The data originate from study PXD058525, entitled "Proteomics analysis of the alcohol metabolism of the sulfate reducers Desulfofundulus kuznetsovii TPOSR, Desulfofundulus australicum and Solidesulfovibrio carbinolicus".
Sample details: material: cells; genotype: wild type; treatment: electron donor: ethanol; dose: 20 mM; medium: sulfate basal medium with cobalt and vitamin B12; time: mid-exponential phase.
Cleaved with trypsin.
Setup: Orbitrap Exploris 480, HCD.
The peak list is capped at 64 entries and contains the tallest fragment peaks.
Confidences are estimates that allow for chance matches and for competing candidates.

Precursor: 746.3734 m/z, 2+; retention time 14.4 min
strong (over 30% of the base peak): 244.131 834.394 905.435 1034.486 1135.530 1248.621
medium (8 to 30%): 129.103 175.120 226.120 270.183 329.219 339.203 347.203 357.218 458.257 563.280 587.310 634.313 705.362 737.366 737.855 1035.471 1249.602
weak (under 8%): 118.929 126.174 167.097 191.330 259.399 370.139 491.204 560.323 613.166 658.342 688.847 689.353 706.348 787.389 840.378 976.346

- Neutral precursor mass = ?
  Neutral mass = 2 × (m/z − 1.00728) = 1490.732 Da.

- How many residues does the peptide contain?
  Its length is 14 residues.

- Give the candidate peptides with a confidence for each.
  DKITEAEAATDTAR [near certain, 99%]

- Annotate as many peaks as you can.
  y1 = 175.120 | b2-18 = 226.120 | b2 = 244.131 | a3 = 329.219 | b3-18 = 339.203 | y3 = 347.203 | b3 = 357.218 | b4 = 458.257 | y5 = 563.280 | b5 = 587.310 | y6 = 634.313 | b6 = 658.342 | y13^2+ = 688.847 | y13^2+ isotope = 689.353 | y7 = 705.362 | parent-18^2+ = 737.366 | parent-17^2+ = 737.855 | b7 = 787.389 | y8 = 834.394 | y9 = 905.435 | y10 = 1034.486 | y11 = 1135.530 | y12 = 1248.621

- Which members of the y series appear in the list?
  y1, y3, y5, y6, y7, y8, y9, y10, y11, y12 and y13.